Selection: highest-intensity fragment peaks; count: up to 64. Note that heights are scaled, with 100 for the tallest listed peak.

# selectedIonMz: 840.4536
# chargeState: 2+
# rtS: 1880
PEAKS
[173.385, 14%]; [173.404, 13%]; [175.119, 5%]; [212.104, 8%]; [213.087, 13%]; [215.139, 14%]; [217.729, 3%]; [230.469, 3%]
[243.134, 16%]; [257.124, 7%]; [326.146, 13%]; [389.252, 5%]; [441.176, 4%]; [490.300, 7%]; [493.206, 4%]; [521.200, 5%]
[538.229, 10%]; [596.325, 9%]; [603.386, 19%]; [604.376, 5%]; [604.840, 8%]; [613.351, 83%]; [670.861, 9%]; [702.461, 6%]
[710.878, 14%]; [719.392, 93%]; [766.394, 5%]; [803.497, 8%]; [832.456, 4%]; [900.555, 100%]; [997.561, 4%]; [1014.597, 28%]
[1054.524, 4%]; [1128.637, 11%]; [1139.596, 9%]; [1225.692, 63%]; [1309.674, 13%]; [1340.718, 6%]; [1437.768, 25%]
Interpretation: IEPDPNNPTVLTTIR, high, 99%
Mods: none; Elemental formula: C73H122N20O25; Calculated monoisotopic mass: 1678.8890 Da; Source protein: Sensory transduction protein RegX3 (regX32, A0A0D8FTM8); Residues: 211-225; Observed mass: 1678.893 Da; Residues the ladder does not order: I1-E2, T13-I14
Peak assignments:
| m/z | ion |
|---|---|
| 175.119 | y1 |
| 212.104 | internal PN |
| 213.087 | internal PD |
| 215.139 | a2 |
| 243.134 | b2 |
| 326.146 | internal PNN |
| 389.252 | y3 |
| 441.176 | internal DPNN |
| 490.300 | y4 |
| 538.229 | internal PDPNN |
| 603.386 | y5 |
| 604.840 | y11-17(2+) |
| 613.351 | y11(2+) |
| 670.861 | y12(2+) |
| 702.461 | y6 |
| 710.878 | y13-17(2+) |
| 719.392 | y13(2+) |
| 803.497 | y7 |
| 900.555 | y8 |
| 997.561 | y9-17 |
| 1014.597 | y9 |
| 1128.637 | y10 |
| 1225.692 | y11 |
| 1340.718 | y12 |
| 1437.768 | y13 |

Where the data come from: Sampled organism(s): Ferrimicrobium acidiphilum DSM 19497. Experimental condition: run type: fraction series; strain: DSM 19497; material: cells; fraction: basic reverse phase fraction 08. enzyme=trypsin. The instrument was Orbitrap Fusion, and the fragmentation method was HCD.